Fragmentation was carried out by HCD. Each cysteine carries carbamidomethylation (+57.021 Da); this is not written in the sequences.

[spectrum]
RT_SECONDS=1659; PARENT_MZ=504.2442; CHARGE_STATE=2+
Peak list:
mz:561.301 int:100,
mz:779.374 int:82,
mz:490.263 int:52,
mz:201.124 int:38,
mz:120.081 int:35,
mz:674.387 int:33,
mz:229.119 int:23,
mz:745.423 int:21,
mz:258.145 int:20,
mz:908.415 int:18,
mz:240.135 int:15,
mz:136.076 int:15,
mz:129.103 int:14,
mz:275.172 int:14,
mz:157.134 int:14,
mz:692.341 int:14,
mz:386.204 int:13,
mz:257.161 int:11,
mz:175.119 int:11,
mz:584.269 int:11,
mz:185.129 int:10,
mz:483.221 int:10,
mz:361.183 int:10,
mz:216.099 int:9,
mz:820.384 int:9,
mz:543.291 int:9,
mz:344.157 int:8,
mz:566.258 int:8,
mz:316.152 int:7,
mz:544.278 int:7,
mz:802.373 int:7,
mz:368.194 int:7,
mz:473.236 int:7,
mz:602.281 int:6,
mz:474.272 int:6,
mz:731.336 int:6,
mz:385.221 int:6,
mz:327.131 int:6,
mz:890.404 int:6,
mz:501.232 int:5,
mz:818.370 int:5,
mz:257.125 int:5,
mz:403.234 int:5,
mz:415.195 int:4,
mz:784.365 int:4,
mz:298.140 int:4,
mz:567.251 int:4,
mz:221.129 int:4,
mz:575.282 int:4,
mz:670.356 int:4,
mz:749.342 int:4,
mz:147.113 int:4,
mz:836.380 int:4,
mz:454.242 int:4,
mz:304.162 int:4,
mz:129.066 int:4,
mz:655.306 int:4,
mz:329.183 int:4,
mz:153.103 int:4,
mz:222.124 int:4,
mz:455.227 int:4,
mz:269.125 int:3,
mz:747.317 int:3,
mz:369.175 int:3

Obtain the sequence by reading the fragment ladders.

The 2+ precursor at m/z 504.2442 corresponds to a neutral mass of 1006.474 Da.

Series: y; read from: C-terminus; start: water plus a proton (19.018):
y1 175.119: +156.101 = R
y? 361.183: +186.064 = a gap (could be W, or A + D, or E + G, in either order)
y? 474.272: +113.089 = L/I
y? 561.301: +87.029 = S
y? 692.341: +131.040 = M
y? 779.374: +87.033 = S
y? 908.415: +129.041 = E
Taking the last y ion from MH+ leaves 99.07 = V

b-ion ladder, read starting at the N-terminus, from a single proton (1.007):
b2 229.119: +228.112 = a gap (could be D + L/I, or E + V, or M + P, in either order)
b3 316.152: +87.033 = S

That gives VESMSL<gap 186.064>R; these steps do not settle the rest. I and L are not distinguished.

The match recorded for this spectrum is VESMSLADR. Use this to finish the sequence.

186.064: AD, 186.064 by calculation
Peptide mass: 1006.475 Da (calculated).

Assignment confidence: firm
Fragment annotation: internal-LA-CO at 157.134; y(1)+ at 175.119; internal-LA at 185.129; a(2)+ at 201.124; b(2)+ at 229.119; b(3)-H2O+ at 298.140; b(3)+ at 316.152; y(3)-NH3+ at 344.157; y(3)+ at 361.183; y(4)+ at 474.272; y(5)-H2O+ at 543.291; y(5)-NH3+ at 544.278; y(5)+ at 561.301; y(6)+ at 692.341; y(7)+ at 779.374; y(8)-H2O+ at 890.404; y(8)+ at 908.415